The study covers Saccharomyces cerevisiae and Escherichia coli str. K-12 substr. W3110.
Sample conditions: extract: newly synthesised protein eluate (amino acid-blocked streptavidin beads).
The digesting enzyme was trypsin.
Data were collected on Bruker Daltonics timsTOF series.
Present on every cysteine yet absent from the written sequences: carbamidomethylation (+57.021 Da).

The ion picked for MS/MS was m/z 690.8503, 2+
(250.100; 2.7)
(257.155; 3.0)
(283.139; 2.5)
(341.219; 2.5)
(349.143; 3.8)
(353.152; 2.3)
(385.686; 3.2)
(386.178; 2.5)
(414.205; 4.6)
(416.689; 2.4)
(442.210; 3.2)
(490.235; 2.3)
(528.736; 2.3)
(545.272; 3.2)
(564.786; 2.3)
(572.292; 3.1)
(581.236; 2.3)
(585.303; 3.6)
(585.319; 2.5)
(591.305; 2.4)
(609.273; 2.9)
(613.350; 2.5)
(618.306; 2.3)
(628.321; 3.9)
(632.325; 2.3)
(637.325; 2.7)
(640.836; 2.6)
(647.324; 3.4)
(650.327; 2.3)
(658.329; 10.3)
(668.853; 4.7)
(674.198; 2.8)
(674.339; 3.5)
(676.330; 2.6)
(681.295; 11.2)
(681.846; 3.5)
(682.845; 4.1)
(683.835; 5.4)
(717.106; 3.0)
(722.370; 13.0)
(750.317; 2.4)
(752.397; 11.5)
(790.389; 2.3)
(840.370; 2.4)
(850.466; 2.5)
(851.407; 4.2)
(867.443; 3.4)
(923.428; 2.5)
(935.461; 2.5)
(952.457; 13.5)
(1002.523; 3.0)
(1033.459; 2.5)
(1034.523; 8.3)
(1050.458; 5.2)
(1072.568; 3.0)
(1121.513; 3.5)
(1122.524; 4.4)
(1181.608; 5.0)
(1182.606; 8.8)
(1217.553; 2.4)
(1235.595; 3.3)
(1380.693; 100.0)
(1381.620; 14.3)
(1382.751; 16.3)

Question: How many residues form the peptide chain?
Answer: 12 residues.

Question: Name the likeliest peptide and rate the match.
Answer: AQTKTEEFDAIK
Posterior probability: 99%

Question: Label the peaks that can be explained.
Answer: 722.370 y6, 851.407 y7, 952.457 y8, 1181.608 y10, 591.305 y10²⁺, 935.461 b8, 1050.458 b9, 1121.513 b10, 283.139 b3-H2O, 385.686 b7-H2O²⁺, 386.178 b7-NH3²⁺, 1033.459 b9-NH3, 1217.553 b11-NH3, 681.846 prec-H2O²⁺, 1380.693 prec, 1122.524 b10 iso1

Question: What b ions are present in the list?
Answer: b8, b9 and b10.

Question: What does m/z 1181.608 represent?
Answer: At m/z 1181.608: y10, corresponding to the last 10 residues (TKTEEFDAIK), charge 1+.